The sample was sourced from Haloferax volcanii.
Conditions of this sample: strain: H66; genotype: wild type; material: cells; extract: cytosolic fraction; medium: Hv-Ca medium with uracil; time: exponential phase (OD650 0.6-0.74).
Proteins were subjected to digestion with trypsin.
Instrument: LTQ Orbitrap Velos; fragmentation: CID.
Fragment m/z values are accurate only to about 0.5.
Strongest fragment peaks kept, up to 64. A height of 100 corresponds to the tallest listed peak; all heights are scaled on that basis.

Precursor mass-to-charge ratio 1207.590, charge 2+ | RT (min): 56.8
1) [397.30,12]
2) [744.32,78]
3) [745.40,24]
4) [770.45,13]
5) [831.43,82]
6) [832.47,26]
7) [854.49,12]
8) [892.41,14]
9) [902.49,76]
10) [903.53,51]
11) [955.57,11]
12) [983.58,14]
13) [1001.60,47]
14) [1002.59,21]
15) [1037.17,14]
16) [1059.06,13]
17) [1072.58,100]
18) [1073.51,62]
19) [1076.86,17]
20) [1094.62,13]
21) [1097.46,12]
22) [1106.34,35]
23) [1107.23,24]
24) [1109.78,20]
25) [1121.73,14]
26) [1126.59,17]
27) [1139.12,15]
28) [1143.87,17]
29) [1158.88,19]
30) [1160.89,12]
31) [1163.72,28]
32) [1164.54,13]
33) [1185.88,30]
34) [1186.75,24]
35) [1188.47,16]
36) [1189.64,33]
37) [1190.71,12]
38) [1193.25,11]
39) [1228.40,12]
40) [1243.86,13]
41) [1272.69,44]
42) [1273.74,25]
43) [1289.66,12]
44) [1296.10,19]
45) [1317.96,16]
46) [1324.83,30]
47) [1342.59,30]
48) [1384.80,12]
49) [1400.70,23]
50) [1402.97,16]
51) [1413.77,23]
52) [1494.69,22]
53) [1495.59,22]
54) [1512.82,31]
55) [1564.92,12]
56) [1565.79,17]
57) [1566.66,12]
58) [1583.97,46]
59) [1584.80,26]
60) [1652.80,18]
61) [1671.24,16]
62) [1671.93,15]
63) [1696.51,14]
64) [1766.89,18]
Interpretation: LVESGYDSYQSIAVASPGELSNK (prob. 90%)
Modifications: none; Calculated monoisotopic mass: 2413.1649 Da; Intensity explained: 62%; Protein match: DNA repair and recombination protein RadA (radA, Q48328); Residues: 20-42; Precursor neutral mass: 2413.165 Da; Residues the ladder does not order: L1-E3, S4-Y9, P17-K23
Fragment matches: 744.32 -> y7, 831.43 -> y8 +S, 902.49 -> y9 +A, 1001.60 -> y10 +V, 1072.58 -> y11 +A, 1185.88 -> y12 +I, 1272.69 -> y13 +S, 1400.70 -> y14 +Q, 1037.17 -> y20++, 1342.59 -> b12, 1413.77 -> b13 +A, 1512.82 -> b14 +V, 1583.97 -> b15 +A, 983.58 -> y10-H2O, 1494.69 -> b14-H2O, 1565.79 -> b15-H2O, 1652.80 -> b16-H2O, 745.40 -> y7 isotope, 832.47 -> y8 isotope, 903.53 -> y9 isotope, 1002.59 -> y10 isotope, 1073.51 -> y11 isotope, 1186.75 -> y12 isotope, 1273.74 -> y13 isotope, 1495.59 -> b14-H2O isotope, 1566.66 -> b15-H2O isotope, 1584.80 -> b15 isotope